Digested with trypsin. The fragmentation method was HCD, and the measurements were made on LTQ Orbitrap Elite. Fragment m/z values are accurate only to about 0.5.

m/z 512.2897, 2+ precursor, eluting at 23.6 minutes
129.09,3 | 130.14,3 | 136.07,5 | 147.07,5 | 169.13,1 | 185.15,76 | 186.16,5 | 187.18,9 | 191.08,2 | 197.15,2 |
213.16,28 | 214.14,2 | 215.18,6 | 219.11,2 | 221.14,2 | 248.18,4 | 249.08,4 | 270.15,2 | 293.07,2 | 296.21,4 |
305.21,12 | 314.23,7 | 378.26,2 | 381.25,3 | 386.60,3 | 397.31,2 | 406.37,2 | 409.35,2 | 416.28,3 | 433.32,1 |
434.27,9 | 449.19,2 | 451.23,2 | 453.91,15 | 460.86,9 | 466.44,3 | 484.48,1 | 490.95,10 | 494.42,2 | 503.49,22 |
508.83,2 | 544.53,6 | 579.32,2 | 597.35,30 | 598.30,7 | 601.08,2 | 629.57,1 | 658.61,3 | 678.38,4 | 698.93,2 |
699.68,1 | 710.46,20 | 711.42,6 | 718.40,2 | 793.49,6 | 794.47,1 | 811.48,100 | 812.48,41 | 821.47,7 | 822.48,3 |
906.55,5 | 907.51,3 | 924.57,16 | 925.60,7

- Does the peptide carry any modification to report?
  No.

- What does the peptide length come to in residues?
  The peptide is 9 residues long.

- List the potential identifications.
  VLTLYEGTK
Confidence: 99%

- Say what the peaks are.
  m/z 147.07: y1+
m/z 248.18: y2+
m/z 305.21: y3+
m/z 434.27: y4+
m/z 597.35: y5+
m/z 710.46: y6+
m/z 811.48: y7+
m/z 924.57: y8+
m/z 213.16: b2+
m/z 314.23: b3+
m/z 129.09: y1-H2O+
m/z 416.28: y4-H2O+
m/z 793.49: y7-H2O+
m/z 906.55: y8-H2O+
m/z 453.91: y8-H2O++
m/z 296.21: b3-H2O+
m/z 409.35: b4-H2O+
m/z 185.15: a2+
m/z 503.49: precursor-H2O++
m/z 136.07: Imm-Y
m/z 598.30: y5+ iso1
m/z 711.42: y6+ iso1
m/z 812.48: y7+ iso1
m/z 925.60: y8+ iso1

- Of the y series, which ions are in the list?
  y1, y2, y3, y4, y5, y6, y7 and y8.